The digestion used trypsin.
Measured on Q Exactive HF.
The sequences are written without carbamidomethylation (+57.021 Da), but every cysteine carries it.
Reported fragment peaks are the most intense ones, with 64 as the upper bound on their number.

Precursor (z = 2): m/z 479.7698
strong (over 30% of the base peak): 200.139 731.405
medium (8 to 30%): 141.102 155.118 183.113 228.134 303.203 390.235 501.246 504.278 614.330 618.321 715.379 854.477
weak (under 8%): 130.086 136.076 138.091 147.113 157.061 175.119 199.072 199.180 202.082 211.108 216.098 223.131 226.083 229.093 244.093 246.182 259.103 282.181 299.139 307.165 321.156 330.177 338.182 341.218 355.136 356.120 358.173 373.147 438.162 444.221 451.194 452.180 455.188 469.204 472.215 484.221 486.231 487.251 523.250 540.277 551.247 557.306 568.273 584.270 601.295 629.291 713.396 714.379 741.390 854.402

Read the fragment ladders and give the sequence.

The precursor ion (m/z 479.7698, charge 2+) has a neutral mass of 957.525 Da.

y series, reading in from the C-terminus, initial value water plus a proton (19.018):
y1 147.113: +128.095 = K
y2 246.182: +99.069 = V
y3 303.203: +57.021 = G
y4 390.235: +87.032 = S
y5 504.278: +114.043 = N
y6 618.321: +114.043 = N
y7 731.405: +113.084 = L/I
Last y -> MH+ (whole peptide): 227.13 = tentatively A + R, or L/I + N, or Q + V, order unknown

Beginning at a proton (1.007), read the b ions from the N-terminus:
b2 228.134: +227.127 = tentatively A + R, or L/I + N, or Q + V, order unknown
b3 341.218: +113.084 = L/I

Reading, N- to C-terminus: <227.127>LNNSGVK (unresolved stretches are given as masses). L = Leu or Ile.

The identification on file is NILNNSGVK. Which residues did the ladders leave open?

Gap 227.127 -> NI (227.127)
Whole peptide: calculated 957.524 Da, measured 957.525.

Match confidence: 99%
Ions assigned: y1-NH3 at 130.086, y1 at 147.113, a2 at 200.139, int. NS at 202.082, b2-NH3 at 211.108, b2 at 228.134, int. NN at 229.093, y2 at 246.182, int. NSG at 259.103, y3 at 303.203, b3 at 341.218, int. NSGV at 358.173, int. NNSG at 373.147, y4 at 390.235, y5-NH3 at 487.251, y5 at 504.278, y6-NH3 at 601.295, y6 at 618.321, y7-H2O at 713.396, y7-NH3 at 714.379, y7 at 731.405